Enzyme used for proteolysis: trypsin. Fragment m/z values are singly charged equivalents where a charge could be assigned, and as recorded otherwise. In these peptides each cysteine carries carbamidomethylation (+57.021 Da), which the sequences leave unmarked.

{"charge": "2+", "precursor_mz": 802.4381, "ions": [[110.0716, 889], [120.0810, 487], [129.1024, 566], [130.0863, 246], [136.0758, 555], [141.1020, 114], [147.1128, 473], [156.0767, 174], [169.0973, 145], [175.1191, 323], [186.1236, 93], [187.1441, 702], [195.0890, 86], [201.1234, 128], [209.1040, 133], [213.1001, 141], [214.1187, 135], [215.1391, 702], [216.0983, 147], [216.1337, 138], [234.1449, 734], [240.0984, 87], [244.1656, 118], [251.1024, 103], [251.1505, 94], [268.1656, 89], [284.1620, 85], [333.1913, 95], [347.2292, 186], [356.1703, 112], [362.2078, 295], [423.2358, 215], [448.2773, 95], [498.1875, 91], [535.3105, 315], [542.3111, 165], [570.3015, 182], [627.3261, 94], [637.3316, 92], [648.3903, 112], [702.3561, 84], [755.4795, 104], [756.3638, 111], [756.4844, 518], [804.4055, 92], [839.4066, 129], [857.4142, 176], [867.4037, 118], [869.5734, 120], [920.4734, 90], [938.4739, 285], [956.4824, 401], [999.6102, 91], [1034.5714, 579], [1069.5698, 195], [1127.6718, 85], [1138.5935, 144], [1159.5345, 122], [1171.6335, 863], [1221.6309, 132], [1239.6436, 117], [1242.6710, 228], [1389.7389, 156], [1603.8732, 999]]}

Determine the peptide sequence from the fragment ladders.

With m/z 802.4381 and charge 2+, the precursor has a neutral mass of 1602.862 Da.

The y series is read from the C-terminus and starts from water plus a proton (19.018):
y1 147.1128: +128.0950 = K
y2 234.1449: +87.0321 = S
y3 347.2292: +113.0843 = L/I
y4 448.2773: +101.0481 = T
y5 535.3105: +87.0332 = S
y6 648.3903: +113.0798 = L/I
y? 1034.5714: +386.1811 = a stretch of undetermined residues
y? 1171.6335: +137.0621 = H
y? 1242.6710: +71.0375 = A
y? 1389.7389: +147.0679 = F
Remainder from the last y ion to MH+: 214.13 = a gap that could be L/I + T

With a proton (1.007) as the starting point, the b ladder from the N-terminus reads:
b2 215.1391: +214.1318 = a gap that could be L/I + T
b3 362.2078: +147.0687 = F
b5 570.3015: +208.0937 = a gap that could be A + H
b6 627.3261: +57.0246 = G
b7 756.3638: +129.0377 = E
b8 857.4142: +101.0504 = T
b9 956.4824: +99.0682 = V
b10 1069.5698: +113.0874 = L/I

Reading, N- to C-terminus: [214.1318]FAHGETVLSTLSK (unresolved stretches are given as masses). Leu and Ile weigh the same, so both are written L.

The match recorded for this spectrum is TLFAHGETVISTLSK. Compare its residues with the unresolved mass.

The gap of 214.1318 is TL, calculated 214.132.
Total: 1602.862 Da calculated, 1602.862 Da from the precursor.

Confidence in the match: 99%
Assigned peaks: precursor at 1603.8732, Imm-H at 110.0716, y11 at 1171.6335, y2 at 234.1449, b2 at 215.1391, a2 at 187.1441, y10 at 1034.5714, y1-H2O at 129.1024, Imm-F at 120.0810, y1 at 147.1128, b9 at 956.4824, y5 at 535.3105, b3 at 362.2078, b9-H2O at 938.4739, y1-NH3 at 130.0863, y12 at 1242.6710, b10 at 1069.5698, y3 at 347.2292, b5 at 570.3015, b8 at 857.4142, a5 at 542.3111, y13 at 1389.7389, b11-H2O at 1138.5935, y2-H2O at 216.1337, int AH at 209.1040, b8-H2O at 839.4066, int TV at 201.1234, b12-H2O at 1239.6436, int FAH at 356.1703, y6 at 648.3903, b7 at 756.3638, y4 at 448.2773, b6 at 627.3261, int HG at 195.0890